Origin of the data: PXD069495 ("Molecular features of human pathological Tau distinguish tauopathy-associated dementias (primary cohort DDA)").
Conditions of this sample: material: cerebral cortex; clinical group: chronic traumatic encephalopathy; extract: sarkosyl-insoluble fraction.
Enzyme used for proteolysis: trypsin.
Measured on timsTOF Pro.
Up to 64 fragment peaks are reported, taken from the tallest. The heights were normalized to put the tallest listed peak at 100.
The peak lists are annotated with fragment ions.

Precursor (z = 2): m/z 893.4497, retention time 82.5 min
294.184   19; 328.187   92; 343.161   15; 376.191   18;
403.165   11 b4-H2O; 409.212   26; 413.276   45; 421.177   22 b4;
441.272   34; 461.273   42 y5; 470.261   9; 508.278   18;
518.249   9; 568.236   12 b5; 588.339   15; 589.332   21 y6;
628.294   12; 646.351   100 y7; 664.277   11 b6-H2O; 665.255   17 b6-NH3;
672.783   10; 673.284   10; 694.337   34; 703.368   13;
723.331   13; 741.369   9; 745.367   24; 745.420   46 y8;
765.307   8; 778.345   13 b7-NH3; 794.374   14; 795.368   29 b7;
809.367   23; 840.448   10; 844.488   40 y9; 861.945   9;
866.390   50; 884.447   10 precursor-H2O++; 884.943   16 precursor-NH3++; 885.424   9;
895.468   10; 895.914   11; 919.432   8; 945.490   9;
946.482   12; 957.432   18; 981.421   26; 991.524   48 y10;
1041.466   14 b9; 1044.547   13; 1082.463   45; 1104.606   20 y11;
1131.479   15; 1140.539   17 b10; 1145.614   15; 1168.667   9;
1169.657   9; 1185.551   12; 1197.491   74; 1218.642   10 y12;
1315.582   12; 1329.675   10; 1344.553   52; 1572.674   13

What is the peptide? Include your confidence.
TGFDFNIM(ox)VVGQSGLGK
Posterior probability: 0.99
Other candidates: none

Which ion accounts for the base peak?
What appears at m/z 646.351 is y7, namely the last 7 residues (GQSGLGK), charge 1+.

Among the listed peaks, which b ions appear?
b4, b5, b7, b9 and b10.

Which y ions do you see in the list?
y5, y6, y7, y8, y9, y10, y11 and y12.